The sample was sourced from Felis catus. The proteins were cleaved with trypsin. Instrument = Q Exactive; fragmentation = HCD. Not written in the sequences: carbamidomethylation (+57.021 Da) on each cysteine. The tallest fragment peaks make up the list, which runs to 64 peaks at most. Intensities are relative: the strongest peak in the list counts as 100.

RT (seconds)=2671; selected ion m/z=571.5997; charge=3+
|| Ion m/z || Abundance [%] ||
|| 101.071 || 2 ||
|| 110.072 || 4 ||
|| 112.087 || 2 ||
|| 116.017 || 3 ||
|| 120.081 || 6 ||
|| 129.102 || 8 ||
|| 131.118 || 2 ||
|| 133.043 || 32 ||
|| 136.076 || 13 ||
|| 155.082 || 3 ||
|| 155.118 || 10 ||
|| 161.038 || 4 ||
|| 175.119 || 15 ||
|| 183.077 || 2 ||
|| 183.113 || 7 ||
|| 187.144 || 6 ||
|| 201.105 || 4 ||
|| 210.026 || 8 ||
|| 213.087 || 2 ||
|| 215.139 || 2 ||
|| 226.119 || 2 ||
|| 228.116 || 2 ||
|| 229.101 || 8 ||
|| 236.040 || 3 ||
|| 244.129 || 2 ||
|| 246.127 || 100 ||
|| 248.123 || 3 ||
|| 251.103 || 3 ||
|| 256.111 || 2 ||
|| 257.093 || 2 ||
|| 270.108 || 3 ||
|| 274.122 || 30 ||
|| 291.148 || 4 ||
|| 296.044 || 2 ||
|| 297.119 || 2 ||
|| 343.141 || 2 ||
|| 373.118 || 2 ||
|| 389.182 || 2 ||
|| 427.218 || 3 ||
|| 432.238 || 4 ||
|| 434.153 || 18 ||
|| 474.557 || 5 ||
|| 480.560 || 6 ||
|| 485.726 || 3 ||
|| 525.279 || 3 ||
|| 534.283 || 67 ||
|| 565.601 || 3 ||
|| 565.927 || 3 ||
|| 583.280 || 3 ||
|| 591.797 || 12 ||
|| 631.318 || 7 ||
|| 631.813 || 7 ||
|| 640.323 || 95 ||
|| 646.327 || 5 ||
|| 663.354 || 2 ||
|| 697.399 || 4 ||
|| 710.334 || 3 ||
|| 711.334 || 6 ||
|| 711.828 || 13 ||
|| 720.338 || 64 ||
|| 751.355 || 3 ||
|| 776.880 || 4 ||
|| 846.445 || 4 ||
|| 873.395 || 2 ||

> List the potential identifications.
  CLCPDGFSLSSTGRR - 99%

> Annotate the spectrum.
- 112.087: imm(R-NH3)
- 120.081: imm(F)
- 133.043: a1
- 175.119: y1
- 213.087: int PD
- 246.127: a2
- 256.111: b2-H2O
- 270.108: int PDG
- 274.122: b2
- 373.118: int CPD
- 427.218: y12+++
- 432.238: y8++
- 434.153: b3
- 480.560: y13+++
- 525.279: y10-H2O++
- 534.283: y10++
- 565.601: parent-H2O+++
- 565.927: parent-NH3+++
- 583.280: y11-NH3++
- 591.797: y11++
- 631.318: y12-H2O++
- 631.813: y12-NH3++
- 640.323: y12++
- 646.327: y6-NH3
- 663.354: y6
- 711.334: y13-H2O++
- 711.828: y13-NH3++
- 720.338: y13++
- 776.880: y14++
- 846.445: y8-NH3